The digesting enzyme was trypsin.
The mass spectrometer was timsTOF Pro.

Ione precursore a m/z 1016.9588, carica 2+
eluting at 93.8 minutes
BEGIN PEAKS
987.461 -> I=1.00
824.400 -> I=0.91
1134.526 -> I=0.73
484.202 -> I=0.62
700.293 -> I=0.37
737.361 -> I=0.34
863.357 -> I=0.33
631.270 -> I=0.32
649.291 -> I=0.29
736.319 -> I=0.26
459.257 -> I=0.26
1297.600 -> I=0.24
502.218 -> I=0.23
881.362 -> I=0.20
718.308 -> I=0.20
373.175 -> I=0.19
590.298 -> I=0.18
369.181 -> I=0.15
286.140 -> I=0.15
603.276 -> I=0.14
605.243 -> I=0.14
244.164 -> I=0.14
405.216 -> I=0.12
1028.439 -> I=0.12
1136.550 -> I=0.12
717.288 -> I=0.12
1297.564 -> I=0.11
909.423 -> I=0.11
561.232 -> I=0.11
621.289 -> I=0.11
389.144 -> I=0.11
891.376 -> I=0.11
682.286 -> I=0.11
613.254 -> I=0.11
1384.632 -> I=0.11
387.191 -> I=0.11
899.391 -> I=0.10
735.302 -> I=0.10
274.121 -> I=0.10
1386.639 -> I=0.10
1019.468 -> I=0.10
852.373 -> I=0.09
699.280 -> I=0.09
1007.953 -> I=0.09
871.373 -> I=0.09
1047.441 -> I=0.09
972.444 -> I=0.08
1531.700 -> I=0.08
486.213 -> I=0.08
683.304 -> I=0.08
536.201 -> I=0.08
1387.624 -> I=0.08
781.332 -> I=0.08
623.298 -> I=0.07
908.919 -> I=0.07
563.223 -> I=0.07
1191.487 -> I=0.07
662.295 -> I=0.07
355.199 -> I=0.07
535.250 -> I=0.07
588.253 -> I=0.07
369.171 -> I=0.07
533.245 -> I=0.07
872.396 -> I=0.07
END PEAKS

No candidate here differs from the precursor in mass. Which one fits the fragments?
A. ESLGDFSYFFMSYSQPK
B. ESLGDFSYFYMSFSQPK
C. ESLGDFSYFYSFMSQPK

C

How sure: almost certain
Interpreted peaks: 987.461 (y8), 824.400 (y7), 1134.526 (y9), 484.202 (b5-H2O), 737.361 (y6), 631.270 (b6-H2O), 649.291 (b6), 736.319 (b7), 459.257 (y4), 1297.600 (y10), 502.218 (b5), 881.362 (b8-H2O), 718.308 (b7-H2O), 373.175 (internal SLGD), 590.298 (y5), 369.181 (b4-H2O), 286.140 (internal LGD), 244.164 (y2), 1028.439 (b9-H2O), 909.423 (y15^2 13C), 561.232 (internal SYFY), 621.289 (a6), 1384.632 (y11), 387.191 (b4), 899.391 (b8), 852.373 (y14^2), 1007.953 (parent-H2O^2), 1531.700 (y12), 908.919 (y15^2), 1191.487 (b10-H2O), 355.199 (y3-NH3)